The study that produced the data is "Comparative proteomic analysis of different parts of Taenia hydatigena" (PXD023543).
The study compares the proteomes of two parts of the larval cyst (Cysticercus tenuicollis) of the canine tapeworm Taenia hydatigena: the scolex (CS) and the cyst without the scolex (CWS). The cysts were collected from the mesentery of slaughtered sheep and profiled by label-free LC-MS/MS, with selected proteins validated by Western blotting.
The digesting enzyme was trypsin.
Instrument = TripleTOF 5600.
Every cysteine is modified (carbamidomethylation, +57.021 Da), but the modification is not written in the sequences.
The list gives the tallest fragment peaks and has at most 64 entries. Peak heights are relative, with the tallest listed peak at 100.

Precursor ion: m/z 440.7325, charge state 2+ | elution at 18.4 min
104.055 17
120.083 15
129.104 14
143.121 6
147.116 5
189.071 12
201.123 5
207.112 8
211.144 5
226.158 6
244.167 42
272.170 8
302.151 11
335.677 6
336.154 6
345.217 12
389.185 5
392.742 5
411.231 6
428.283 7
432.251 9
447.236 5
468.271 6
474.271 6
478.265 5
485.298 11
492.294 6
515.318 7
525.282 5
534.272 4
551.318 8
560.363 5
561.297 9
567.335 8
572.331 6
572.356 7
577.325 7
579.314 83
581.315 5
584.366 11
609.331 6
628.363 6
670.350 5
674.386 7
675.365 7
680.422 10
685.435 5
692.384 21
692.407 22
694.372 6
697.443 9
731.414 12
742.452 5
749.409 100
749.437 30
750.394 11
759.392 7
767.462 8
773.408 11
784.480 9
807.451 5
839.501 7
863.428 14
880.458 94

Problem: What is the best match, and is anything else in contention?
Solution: MGISFTPK
Probability correct: 0.99

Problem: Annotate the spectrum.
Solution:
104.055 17 imm(M)
120.083 15 imm(F)
129.104 14 y1-H2O
143.121 6 ?
147.116 5 ?
189.071 12 b2
201.123 5 int(IS)
207.112 8 ?
211.144 5 ?
226.158 6 y2-H2O
244.167 42 y2
272.170 8 ?
302.151 11 b3
335.677 6 ?
336.154 6 int(SFT)
345.217 12 y3
389.185 5 b4
392.742 5 ?
411.231 6 ?
428.283 7 ?
432.251 9 ?
447.236 5 ?
468.271 6 ?
474.271 6 y4-H2O
478.265 5 ?
485.298 11 ?
492.294 6 ?
515.318 7 ?
525.282 5 ?
534.272 4 ?
551.318 8 ?
560.363 5 ?
561.297 9 y5-H2O
567.335 8 ?
572.331 6 ?
572.356 7 ?
577.325 7 ?
579.314 83 y5
581.315 5 ?
584.366 11 ?
609.331 6 ?
628.363 6 ?
670.350 5 ?
674.386 7 y6-H2O
675.365 7 y6-NH3
680.422 10 ?
685.435 5 ?
692.384 21 ?
692.407 22 y6
694.372 6 ?
697.443 9 ?
731.414 12 y7-H2O
742.452 5 ?
749.409 100 y7
749.437 30 ?
750.394 11 ?
759.392 7 ?
767.462 8 ?
773.408 11 ?
784.480 9 ?
807.451 5 ?
839.501 7 ?
863.428 14 ?
880.458 94 parent

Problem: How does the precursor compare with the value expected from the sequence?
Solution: The error is -2.2 ppm, given a calculated m/z of 440.7335.